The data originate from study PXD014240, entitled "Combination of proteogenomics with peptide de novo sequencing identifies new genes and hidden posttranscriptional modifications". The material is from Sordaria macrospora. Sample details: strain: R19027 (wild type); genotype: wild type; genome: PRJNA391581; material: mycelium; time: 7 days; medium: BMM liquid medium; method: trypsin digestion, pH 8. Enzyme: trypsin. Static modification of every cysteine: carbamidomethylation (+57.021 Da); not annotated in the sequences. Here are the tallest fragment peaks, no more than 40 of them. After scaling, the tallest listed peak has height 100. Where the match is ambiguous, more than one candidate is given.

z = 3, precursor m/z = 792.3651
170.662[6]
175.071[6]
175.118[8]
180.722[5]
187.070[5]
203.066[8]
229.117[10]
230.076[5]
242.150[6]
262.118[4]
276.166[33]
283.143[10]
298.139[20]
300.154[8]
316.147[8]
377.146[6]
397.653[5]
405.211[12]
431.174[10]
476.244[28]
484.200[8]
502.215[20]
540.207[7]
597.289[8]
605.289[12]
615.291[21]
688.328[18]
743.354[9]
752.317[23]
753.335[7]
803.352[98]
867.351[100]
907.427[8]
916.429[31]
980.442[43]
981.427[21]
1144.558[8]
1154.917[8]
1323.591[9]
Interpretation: DSLDALQYFNDLIDM[+15.9949]EAETR [0.99]
Chemical formula: C101H155N25O39S
Monoisotopic mass: 2374.0635 Da
Precursor error: +4.2 ppm
Share of listed intensity explained: 87%
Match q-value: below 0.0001
Neutral mass: 2374.073 Da
Peak identities:
  867.35 y7
  803.35 y7-CH4SO
  980.44 y8
  276.17 y2
  916.43 y8-CH4SO
  476.24 y4
  752.32 y6
  615.29 b6
  298.14 b3-H2O
  502.22 b5
  688.33 y6-CH4SO
  405.21 y3
  605.29 y5
  229.12 int. LD
  431.17 b4
  743.35 b7
  597.29 b6-H2O
  175.12 y1
  203.07 b2
  484.20 b5-H2O
  300.15 int. LDA
  316.15 b3
  540.21 int. YFND
  377.15 int. FND
  242.15 int. LQ
  175.07 a2
  230.08 int. ND
  187.07 int. DA
  262.12 int. FN